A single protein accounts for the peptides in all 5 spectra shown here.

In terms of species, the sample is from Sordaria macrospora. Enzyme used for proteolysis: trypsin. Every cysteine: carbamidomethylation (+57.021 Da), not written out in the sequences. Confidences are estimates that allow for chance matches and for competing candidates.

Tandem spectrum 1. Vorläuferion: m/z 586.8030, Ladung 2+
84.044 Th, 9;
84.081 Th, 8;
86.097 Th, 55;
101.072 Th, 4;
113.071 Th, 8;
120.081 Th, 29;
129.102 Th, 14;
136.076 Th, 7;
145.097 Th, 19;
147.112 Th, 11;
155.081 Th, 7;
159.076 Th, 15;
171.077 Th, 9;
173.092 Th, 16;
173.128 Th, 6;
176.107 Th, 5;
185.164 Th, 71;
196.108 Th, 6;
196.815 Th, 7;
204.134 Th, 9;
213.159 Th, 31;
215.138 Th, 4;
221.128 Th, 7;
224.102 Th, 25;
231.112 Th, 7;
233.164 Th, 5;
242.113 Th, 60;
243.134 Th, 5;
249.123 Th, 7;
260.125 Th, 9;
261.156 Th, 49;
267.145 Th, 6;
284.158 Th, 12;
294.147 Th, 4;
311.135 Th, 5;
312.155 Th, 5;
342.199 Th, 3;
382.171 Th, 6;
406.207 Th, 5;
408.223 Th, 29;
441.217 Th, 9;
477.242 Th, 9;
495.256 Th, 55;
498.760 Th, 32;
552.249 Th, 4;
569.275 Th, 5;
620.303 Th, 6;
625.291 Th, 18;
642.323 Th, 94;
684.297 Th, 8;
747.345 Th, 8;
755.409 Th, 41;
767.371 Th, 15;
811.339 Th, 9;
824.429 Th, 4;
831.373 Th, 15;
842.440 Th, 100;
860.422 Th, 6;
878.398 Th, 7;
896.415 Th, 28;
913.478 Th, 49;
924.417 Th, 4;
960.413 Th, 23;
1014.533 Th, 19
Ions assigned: imm(K-NH3) at 84.081, imm(L/I) at 86.097, imm(F) at 120.081, y1-H2O at 129.102, TA-CO internal at 145.097, y1 at 147.112, TA-H2O internal at 155.081, b2 at 159.076, TA internal at 173.092, y2 at 204.134, b3-H2O at 242.113, b3 at 260.125, y3 at 261.156, y4 at 408.223, y5-H2O at 477.242, y5 at 495.256, y10-H2O++ at 498.760, y6-NH3 at 625.291, y6 at 642.323, y7 at 755.409, y8-H2O at 824.429, y8 at 842.440, y9 at 913.478, y10 at 1014.533
Sequences that fit: {"ASTASLFSFGGK": 0.99}
Further peaks fit a co-eluting peptide: VLEFDQFM[Oxidation]K/2 at m/z 586.79, with b2 at 213.159, y2 at 294.147, b3 at 342.199, y3 at 441.217, y4 at 569.275, y5 at 684.297, y6 at 831.373, y7 at 960.413

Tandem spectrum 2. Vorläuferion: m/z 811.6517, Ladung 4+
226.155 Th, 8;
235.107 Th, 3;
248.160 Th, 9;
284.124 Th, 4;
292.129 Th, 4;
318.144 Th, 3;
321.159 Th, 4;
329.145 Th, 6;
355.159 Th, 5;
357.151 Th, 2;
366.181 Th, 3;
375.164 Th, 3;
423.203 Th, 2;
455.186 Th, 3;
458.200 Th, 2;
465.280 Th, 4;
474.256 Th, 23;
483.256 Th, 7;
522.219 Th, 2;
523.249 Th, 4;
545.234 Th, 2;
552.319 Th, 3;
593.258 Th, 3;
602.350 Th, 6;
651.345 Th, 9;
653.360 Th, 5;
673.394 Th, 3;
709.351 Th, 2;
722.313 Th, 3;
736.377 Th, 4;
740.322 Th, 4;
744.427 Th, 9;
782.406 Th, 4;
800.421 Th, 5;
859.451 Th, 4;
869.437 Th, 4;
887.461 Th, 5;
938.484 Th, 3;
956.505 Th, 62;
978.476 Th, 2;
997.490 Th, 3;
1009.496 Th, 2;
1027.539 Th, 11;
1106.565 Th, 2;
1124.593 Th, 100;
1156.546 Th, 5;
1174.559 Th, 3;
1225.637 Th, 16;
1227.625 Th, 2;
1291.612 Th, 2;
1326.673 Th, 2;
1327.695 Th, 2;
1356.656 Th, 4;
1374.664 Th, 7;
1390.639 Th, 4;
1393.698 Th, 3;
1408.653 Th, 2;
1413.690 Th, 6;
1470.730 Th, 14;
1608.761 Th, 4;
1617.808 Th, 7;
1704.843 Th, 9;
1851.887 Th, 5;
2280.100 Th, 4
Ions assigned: PK internal at 226.155, FS internal at 235.107, y2 at 248.160, APD internal at 284.124, FGS internal at 292.129, APDA internal at 355.159, b3 at 366.181, b4 at 423.203, PKPAA internal at 465.280, y4 at 474.256, PDAAK internal at 483.256, b10-NH3++ at 523.249, y5 at 602.350, y6 at 673.394, b7-H2O at 722.313, b7 at 740.322, y7 at 744.427, y8 at 859.451, y9-H2O at 938.484, y9 at 956.505, y10 at 1027.539, y11 at 1124.593, y12 at 1225.637, y13 at 1326.673, b14-H2O at 1374.664, y15 at 1470.730, b16-H2O at 1608.761, y16 at 1617.808, y17 at 1704.843, y18 at 1851.887
Sequences that fit: {"FAFGSTEPKPAASTFSFGSTTPAPDAAKPETK": 0.99}

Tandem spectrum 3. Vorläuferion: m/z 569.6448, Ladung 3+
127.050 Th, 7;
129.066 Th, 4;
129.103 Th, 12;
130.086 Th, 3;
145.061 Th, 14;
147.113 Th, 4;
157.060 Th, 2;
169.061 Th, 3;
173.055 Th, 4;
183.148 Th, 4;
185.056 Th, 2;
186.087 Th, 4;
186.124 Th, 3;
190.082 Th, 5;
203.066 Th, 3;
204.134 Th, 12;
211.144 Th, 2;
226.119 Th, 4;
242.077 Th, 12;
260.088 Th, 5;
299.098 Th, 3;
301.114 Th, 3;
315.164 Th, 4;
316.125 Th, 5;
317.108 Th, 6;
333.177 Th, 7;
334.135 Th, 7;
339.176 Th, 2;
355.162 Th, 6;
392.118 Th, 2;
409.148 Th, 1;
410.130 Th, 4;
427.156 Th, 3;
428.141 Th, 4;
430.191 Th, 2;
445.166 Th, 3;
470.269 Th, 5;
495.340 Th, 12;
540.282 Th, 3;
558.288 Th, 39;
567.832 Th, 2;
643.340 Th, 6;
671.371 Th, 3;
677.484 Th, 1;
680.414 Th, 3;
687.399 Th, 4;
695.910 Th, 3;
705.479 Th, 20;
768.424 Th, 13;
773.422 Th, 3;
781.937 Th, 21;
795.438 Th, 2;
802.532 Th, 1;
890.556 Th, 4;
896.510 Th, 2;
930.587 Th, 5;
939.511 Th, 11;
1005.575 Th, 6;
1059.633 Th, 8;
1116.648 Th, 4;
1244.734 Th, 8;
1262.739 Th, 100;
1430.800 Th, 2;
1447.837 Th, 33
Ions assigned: b2-H2O at 127.050, y1-H2O at 129.103, y1-NH3 at 130.086, b2 at 145.061, y1 at 147.113, DG internal at 173.055, PI-CO internal at 183.148, SD-H2O internal at 185.056, GQ internal at 186.087, y2-H2O at 186.124, SD internal at 203.066, y2 at 204.134, PI internal at 211.144, QP internal at 226.119, b3-H2O at 242.077, b3 at 260.088, b4-H2O at 299.098, DGQ internal at 301.114, y3-H2O at 315.164, b4 at 317.108, y3 at 333.177, PQE internal at 355.162, b5-H2O at 427.156, b5-NH3 at 428.141, b5 at 445.166, PIRK internal at 495.340, y5-H2O at 540.282, y5 at 558.288, y6 at 671.371, y12-NH3++ at 687.399, y12++ at 695.910, PIRKPL internal at 705.479, y7 at 768.424, y14-NH3++ at 773.422, y14++ at 781.937, y8 at 896.510, y11-H2O at 1244.734, y13-NH3 at 1430.800, y13 at 1447.837
Sequences that fit: {"GSDGQPIRKPLPQEGK": 0.99}

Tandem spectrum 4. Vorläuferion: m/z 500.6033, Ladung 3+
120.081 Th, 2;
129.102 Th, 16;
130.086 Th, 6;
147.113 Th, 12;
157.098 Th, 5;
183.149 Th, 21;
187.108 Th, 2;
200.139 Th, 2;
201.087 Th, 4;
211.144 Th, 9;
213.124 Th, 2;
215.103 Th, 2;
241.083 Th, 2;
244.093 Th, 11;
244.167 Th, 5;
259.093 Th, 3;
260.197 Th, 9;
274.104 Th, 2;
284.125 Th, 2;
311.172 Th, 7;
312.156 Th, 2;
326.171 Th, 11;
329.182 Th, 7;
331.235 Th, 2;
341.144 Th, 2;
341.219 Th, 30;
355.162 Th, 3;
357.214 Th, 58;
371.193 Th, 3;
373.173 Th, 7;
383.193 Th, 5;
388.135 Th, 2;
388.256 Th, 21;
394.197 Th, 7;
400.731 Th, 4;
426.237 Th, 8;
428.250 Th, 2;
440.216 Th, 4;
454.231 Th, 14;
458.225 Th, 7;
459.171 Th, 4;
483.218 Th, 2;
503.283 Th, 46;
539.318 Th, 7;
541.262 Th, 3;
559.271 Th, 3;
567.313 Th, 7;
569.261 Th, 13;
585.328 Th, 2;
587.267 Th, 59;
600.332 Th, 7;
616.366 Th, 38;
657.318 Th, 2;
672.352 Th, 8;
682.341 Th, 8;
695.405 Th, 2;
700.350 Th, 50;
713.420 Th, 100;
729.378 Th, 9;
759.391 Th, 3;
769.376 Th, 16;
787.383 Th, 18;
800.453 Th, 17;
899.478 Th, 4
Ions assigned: y1-H2O at 129.102, y1-NH3 at 130.086, y1 at 147.113, PI-CO internal at 183.149, b2 at 200.139, AE internal at 201.087, PI internal at 211.144, EE-H2O internal at 241.083, DGA internal at 244.093, EE internal at 259.093, y2 at 260.197, b3-H2O at 311.172, b3-NH3 at 312.156, PID internal at 326.171, b3 at 329.182, y3 at 331.235, y7++ at 357.214, PIDG internal at 383.193, EEE internal at 388.135, y4 at 388.256, b7++ at 394.197, y8++ at 400.731, b4-H2O at 440.216, PIDGA internal at 454.231, b4 at 458.225, AEEE internal at 459.171, y5 at 503.283, a5 at 559.271, PIDGAL internal at 567.313, b5-H2O at 569.261, b5 at 587.267, y6 at 616.366, a6 at 672.352, b6-H2O at 682.341, y7-H2O at 695.405, b6 at 700.350, y7 at 713.420, a7 at 759.391, b7-H2O at 769.376, b7 at 787.383, y8 at 800.453
Sequences that fit: {"KAEEELSPIDGALK": 0.99}
Further peaks fit a co-eluting peptide: VDSAVQGLEATSPPK/3 at m/z 500.26, with b2 at 215.103, y2 at 244.167, y3 at 341.219, b4 at 373.173, y4 at 428.250, y6 at 600.332, b7 at 657.318, y7 at 729.378, y9 at 899.478

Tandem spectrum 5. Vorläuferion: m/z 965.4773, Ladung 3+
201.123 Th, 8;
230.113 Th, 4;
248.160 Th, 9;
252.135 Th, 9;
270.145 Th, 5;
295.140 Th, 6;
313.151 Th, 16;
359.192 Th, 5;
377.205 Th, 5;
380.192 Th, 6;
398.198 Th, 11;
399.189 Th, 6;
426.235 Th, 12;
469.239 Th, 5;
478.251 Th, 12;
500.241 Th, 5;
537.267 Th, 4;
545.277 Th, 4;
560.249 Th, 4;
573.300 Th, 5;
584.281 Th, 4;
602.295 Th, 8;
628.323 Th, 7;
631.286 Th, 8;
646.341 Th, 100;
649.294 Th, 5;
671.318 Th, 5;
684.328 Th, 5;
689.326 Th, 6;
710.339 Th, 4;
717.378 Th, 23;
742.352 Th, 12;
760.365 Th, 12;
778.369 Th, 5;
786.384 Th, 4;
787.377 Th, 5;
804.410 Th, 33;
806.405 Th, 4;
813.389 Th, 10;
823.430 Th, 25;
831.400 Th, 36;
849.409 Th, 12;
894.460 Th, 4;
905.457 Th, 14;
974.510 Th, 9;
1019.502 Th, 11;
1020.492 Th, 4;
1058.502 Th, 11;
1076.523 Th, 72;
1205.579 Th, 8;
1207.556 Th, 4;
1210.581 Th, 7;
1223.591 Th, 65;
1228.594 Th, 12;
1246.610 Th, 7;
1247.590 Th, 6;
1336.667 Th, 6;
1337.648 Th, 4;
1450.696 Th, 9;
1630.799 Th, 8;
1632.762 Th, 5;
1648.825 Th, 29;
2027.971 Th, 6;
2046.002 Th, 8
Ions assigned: b2 at 201.123, TQ internal at 230.113, y2 at 248.160, PAT-H2O internal at 252.135, PAT internal at 270.145, PTN-H2O internal at 295.140, PTN internal at 313.151, y7++ at 359.192, y3 at 377.205, PATE internal at 399.189, PTNL internal at 426.235, y4 at 478.251, b6-H2O at 545.277, PTNLF internal at 573.300, b7-H2O at 602.295, y6 at 646.341, b8-H2O at 689.326, y7 at 717.378, b9-H2O at 760.365, b9 at 778.369, y8-NH3 at 787.377, y8 at 804.410, b10-H2O at 831.400, b10 at 849.409, y9 at 905.457, y10 at 1019.502, y11-H2O at 1058.502, y11 at 1076.523, y12-H2O at 1205.579, y12 at 1223.591, b14-H2O at 1228.594, b14 at 1246.610, y13 at 1336.667, y16-H2O at 1630.799, y16 at 1648.825, y20 at 2046.002
Sequences that fit: {"SLFGGTGSAAPATQPTNLFGNTSAPATETK": 0.99}

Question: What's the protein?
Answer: RanBD1 domain-containing protein (SMACR_06564, A0A8S8ZUH4).

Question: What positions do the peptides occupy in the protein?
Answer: KAEEELSPIDGALK (360-373), GSDGQPIRKPLPQEGK (563-578), ASTASLFSFGGK (683-694), FAFGSTEPKPAASTFSFGSTTPAPDAAKPETK (841-872), SLFGGTGSAAPATQPTNLFGNTSAPATETK (905-934).

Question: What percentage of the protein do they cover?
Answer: Out of 1391 residues, 104; that is 7%.